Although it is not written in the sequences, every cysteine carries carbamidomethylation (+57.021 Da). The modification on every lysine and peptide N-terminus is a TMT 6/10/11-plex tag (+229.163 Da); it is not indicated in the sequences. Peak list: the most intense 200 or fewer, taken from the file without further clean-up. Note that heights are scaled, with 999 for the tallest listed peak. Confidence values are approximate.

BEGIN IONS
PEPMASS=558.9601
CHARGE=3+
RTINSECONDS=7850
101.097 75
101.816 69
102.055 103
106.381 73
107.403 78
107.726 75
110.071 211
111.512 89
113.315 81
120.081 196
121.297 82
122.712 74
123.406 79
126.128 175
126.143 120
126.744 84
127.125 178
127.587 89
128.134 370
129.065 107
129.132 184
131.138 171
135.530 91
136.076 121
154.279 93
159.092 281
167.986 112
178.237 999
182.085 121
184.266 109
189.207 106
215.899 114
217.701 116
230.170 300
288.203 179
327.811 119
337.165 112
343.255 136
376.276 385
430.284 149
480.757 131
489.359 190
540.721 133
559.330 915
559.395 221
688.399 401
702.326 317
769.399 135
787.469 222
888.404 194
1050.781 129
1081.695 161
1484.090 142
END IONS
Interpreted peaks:
288.203,y2 +LR
688.399,y6
787.469,y7 +V
702.326,b6
888.404,b7 +W
102.055,imm E
159.092,imm W
230.170,tag ion
126.128,tag reporter
127.125,tag reporter
128.134,tag reporter
129.132,tag reporter
131.138,tag reporter
Assignment: AGDGDGWVSLAELR
Confidence: high
Alternative assignments: none found
Molecular formula: C70[13C]4H116N19[15N]O24 | Mass error: +0.5 ppm | Backbone bonds with an ion: 4 of 13 | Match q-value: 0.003

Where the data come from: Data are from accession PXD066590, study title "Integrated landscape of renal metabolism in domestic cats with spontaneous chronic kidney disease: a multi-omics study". The sample was taken from Felis catus. Recorded for this sample: material: kidney medulla. Peptides were generated by digestion with trypsin. The data come from Orbitrap Fusion Lumos.